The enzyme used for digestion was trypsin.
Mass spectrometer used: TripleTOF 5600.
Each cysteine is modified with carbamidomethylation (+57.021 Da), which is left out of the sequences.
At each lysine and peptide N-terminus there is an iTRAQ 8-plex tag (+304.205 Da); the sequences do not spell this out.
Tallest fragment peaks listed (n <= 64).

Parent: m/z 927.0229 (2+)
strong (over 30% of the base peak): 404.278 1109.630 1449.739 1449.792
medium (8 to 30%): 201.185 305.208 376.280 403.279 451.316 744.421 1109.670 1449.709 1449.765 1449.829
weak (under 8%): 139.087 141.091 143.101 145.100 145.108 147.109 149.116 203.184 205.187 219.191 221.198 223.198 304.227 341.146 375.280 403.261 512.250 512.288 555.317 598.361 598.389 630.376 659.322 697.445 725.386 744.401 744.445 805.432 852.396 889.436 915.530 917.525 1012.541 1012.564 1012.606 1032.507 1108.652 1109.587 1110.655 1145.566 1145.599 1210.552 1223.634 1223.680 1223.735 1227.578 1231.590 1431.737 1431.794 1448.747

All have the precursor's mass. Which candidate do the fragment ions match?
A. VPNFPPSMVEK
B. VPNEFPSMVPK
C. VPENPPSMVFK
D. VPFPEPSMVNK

VPENPPSMVFK, listed as C. The counts of b and y ions that match are 4 for A, 7 for B, 13 for C and 4 for D.

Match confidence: secure
Peak identities: 341.146 -> internal PEN, 376.280 -> a1, 404.278 -> b1, 451.316 -> y1, 512.250 -> internal PPSMV, 555.317 -> y7^2+, 598.389 -> y2, 630.376 -> b3, 659.322 -> internal PPSMVF, 697.445 -> y3, 725.386 -> y10^2+, 744.421 -> b4, 915.530 -> y5, 1012.564 -> y6, 1109.630 -> y7, 1223.680 -> y8, 1431.737 -> y10-18, 1449.765 -> y10